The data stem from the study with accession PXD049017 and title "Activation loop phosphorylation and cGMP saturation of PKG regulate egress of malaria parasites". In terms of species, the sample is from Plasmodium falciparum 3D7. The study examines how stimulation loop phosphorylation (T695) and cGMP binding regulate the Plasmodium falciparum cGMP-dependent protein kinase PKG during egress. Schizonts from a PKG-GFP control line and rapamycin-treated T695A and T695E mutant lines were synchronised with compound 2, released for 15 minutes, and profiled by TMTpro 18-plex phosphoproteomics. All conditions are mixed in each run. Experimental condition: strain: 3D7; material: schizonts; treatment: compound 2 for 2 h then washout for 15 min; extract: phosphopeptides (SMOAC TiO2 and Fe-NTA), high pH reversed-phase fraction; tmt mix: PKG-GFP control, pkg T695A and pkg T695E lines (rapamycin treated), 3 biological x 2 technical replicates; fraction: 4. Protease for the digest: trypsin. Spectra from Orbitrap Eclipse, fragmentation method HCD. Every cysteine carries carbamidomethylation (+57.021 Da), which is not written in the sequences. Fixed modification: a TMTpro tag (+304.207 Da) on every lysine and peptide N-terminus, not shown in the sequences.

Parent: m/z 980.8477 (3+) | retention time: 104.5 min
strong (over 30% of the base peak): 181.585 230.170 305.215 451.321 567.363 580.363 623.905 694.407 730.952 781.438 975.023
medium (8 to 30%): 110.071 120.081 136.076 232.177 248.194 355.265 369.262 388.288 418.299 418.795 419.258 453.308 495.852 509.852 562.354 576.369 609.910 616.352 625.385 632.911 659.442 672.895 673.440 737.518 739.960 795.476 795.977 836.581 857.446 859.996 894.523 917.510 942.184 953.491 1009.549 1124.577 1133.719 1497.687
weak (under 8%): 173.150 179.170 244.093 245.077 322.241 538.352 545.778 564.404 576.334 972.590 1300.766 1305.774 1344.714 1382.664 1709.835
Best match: KVS(ph)IDLVDEEDDISNEK (99%)
Modifications: phosphorylation on S3 | Formula: C105[13C]21H210N23[15N]6O47P | Calculated monoisotopic mass: 2939.5198 Da | Precursor error: +0.5 ppm | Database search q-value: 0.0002 | Protein's organism: Plasmodium falciparum | Neutral mass: 2939.521 Da
Fragment annotation: 244.093 (internal-NE), 245.077 (internal-DE), 305.215 (cleaved tag), 369.262 (b(1) 2+), 418.795 (b(2) 2+), 451.321 (y(1)), 453.308 (b(3)-H3PO4 2+), 509.852 (b(4)-H3PO4 2+), 562.354 (y(2)-H2O), 567.363 (b(5)-H3PO4 2+), 580.363 (y(2)), 616.352 (b(5) 2+), 623.905 (b(6)-H3PO4 2+), 672.895 (b(6) 2+), 673.440 (b(7)-H3PO4 2+), 694.407 (y(3)), 730.952 (b(8)-H3PO4 2+), 737.518 (b(1)), 781.438 (y(4)), 795.476 (b(9)-H3PO4 2+), 795.977 (b(9)-H3PO4 2+ isotope), 836.581 (b(2)), 859.996 (b(10)-H3PO4 2+), 894.523 (y(5)), 917.510 (b(11)-H3PO4 2+), 975.023 (b(12)-H3PO4 2+), 1009.549 (y(6)), 1124.577 (y(7)), 1133.719 (b(5)-H3PO4), 1382.664 (y(9)), 1497.687 (y(10)), 1709.835 (y(12))